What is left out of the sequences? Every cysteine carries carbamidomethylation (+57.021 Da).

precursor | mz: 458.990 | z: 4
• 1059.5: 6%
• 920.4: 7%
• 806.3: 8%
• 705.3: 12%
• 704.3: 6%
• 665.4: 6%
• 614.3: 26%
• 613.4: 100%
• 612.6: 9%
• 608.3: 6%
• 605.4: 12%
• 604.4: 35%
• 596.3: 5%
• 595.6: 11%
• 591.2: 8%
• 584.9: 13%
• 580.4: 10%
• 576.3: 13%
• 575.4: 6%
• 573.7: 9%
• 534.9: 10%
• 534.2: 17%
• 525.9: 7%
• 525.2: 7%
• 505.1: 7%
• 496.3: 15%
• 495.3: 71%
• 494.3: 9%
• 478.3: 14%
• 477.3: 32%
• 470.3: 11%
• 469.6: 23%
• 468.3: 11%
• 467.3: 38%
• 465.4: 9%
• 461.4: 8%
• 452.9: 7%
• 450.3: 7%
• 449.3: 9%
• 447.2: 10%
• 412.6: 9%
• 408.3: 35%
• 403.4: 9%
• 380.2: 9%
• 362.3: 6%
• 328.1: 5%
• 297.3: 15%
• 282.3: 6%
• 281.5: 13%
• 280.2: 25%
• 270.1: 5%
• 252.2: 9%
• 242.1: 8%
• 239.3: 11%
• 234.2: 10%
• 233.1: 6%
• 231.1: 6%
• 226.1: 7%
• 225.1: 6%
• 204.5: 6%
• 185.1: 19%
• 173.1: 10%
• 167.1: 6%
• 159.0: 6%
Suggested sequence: R[Label:13C(6)15N(4)]LQSIGTENTEENR[Label:13C(6)15N(4)]R[Label:13C(6)15N(4)] (99%)
PTMs: a heavy SILAC label on R1, a heavy SILAC label on R14 and a heavy SILAC label on R15; Intensity explained: 60%; Backbone bonds with an ion: 10 of 14; Protein: Fructose-bisphosphate aldolase A (ALDOA, P04075); Organism: Homo sapiens; Order not shown by the fragments: R1-L2, N9-T10, N13-R14
Fragment assignments:
167.1 y1-H2O
185.1 y1
233.1 y3^2
252.2 a2
280.2 b2
362.3 y5^2
380.2 a3
408.3 b3
447.2 y3-H2O or y11^3
465.4 y3
467.3 a4
469.6 y7^2
477.3 b4-H2O
495.3 b4
496.3 b4 isotope
534.2 y8^2
580.4 a5
584.9 y9^2
604.4 y10-H2O^2
608.3 b5
613.4 y10^2
665.4 b6
704.3 y12-H2O^2
705.3 y5-H2O
806.3 y6-H2O

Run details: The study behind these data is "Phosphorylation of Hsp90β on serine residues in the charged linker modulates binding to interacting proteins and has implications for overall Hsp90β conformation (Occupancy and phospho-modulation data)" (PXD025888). Source species: Homo sapiens. Instrument of acquisition: Orbitrap Fusion. Fragment masses are of low resolution, good to about 0.5 m/z.